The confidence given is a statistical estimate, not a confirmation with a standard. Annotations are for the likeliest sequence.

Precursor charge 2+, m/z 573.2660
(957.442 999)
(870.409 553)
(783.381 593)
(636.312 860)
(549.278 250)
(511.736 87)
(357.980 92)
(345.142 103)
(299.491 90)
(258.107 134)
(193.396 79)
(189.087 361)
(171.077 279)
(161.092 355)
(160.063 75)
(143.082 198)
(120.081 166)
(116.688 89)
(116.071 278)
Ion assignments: 549.278 is y4; 636.312 is y5 +S; 783.381 is y6 +F; 870.409 is y7 +S; 957.442 is y8 +S; 189.087 is b2 +ST; 171.077 is b2-18; 258.107 is b3-18; 345.142 is b4-18; 161.092 is a2; 120.081 is imm. F
Assignment: STSSFSC[+71.0371]LSR
Confidence in the match: likely, 70%
Lower-ranked matches: none close

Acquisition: Sample organism: Eubacterium maltosivorans. Sample conditions: material: cells; medium: basal medium with 2.5 g/L peptone and 2.5 g/L yeast extract; treatment: choline; dose: 20 mM; time: late exponential phase. Digestion enzyme: trypsin. Precursors were fragmented using HCD; instrument: Orbitrap Exploris 480.